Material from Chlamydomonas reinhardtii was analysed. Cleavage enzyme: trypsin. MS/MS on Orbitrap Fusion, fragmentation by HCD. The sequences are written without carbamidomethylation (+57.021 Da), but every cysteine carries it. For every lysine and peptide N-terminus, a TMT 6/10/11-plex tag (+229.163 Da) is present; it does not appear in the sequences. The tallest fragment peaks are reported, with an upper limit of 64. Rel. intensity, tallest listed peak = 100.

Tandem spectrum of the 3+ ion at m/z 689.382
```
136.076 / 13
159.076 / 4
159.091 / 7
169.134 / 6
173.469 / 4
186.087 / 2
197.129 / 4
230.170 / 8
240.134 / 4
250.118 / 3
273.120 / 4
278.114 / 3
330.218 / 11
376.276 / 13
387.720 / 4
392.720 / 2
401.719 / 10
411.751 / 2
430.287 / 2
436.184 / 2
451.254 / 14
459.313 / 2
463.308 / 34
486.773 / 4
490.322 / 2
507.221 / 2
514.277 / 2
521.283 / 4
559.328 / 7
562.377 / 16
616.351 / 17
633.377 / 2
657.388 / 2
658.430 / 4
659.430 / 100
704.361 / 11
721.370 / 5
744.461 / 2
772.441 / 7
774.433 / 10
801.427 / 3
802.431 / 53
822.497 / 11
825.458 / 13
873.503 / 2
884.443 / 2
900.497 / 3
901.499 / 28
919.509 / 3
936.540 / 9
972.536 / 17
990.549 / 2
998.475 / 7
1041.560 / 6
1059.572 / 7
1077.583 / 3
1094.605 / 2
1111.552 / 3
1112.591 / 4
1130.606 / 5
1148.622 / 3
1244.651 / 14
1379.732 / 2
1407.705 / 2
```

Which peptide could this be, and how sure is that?
SIEGWVASANYPVSK
Probability correct: 99%

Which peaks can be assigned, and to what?
136.076  Y immonium
159.076  int. AS
159.091  W immonium
169.134  int. PV-CO
186.087  int. AN
197.129  int. PV
230.170  tag ion
250.118  int. NY-CO
273.120  int. SAN
278.114  int. NY
330.218  y4²⁺
376.276  y1
411.751  y5²⁺
430.287  b2
436.184  int. SANY
463.308  y2
559.328  b3
562.377  y3
616.351  b4
659.430  y4
774.433  a5
802.431  b5
822.497  y5
873.503  a6
901.499  b6
919.509  y6-NH3
936.540  y6
972.536  b7
990.549  y7-NH3
1041.560  b8-H2O
1059.572  b8
1077.583  y8-NH3
1094.605  y8
1112.591  b9-H2O
1130.606  b9
1148.622  y9-NH3
1244.651  b10
1407.705  b11